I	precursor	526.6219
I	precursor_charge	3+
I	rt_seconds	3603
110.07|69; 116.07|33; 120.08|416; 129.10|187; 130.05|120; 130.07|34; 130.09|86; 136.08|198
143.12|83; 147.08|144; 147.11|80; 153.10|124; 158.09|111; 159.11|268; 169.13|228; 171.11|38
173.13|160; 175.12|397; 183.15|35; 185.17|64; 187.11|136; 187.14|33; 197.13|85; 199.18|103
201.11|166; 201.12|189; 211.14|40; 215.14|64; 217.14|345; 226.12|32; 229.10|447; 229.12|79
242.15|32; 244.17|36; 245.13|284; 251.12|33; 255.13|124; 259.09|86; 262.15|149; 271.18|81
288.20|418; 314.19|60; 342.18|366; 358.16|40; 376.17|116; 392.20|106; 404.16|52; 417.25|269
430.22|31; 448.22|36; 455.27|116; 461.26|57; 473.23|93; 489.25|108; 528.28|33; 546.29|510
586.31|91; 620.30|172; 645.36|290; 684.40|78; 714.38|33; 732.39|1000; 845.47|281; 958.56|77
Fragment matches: 175.12 = y1 +R, 288.20 = y2 +I, 417.25 = y3 +E, 546.29 = y4 +E, 645.36 = y5 +V, 732.39 = y6 +S, 845.47 = y7 +I, 958.56 = y8 +I, 245.13 = b2 +IM, 392.20 = b3 +F, 489.25 = b4 +P, 620.30 = b5 +M, 158.09 = y1-NH3, 271.18 = y2-NH3, 528.28 = y4-H2O, 714.38 = y6-H2O, 217.14 = a2, 461.26 = a4, 159.11 = int(SV-CO), 173.13 = int(IS-CO), 187.11 = int(SV), 201.11 = int(PM-CO), 201.12 = int(IS), 229.10 = int(PM), 229.12 = int(VE), 259.09 = int(EE), 342.18 = int(PMI), 358.16 = int(VEE), 376.17 = int(MFP), 455.27 = int(PMII), 120.08 = imm F
First choice: IMFPMIISVEEIR [secure]
PTMs: none; Elemental formula: C72H120N16O19S2; Monoisotopic mass: 1576.8357 Da; Mass error: +5.2 ppm; Matched intensity: 73%; Taxon: Aliivibrio salmonicida; Precursor neutral mass: 1576.844 Da; Order not shown by the fragments: I1-M2

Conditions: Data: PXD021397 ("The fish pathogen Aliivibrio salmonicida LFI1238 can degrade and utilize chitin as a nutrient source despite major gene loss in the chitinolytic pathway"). Species of origin: Aliivibrio salmonicida LFI1238. Experimental condition: strain: LFI1238; medium: minimal medium with 1% beta-chitin as sole carbon source; time: mid-exponential phase. Cleavage enzyme: trypsin. MS2 spectra: HCD, acquired on Q Exactive.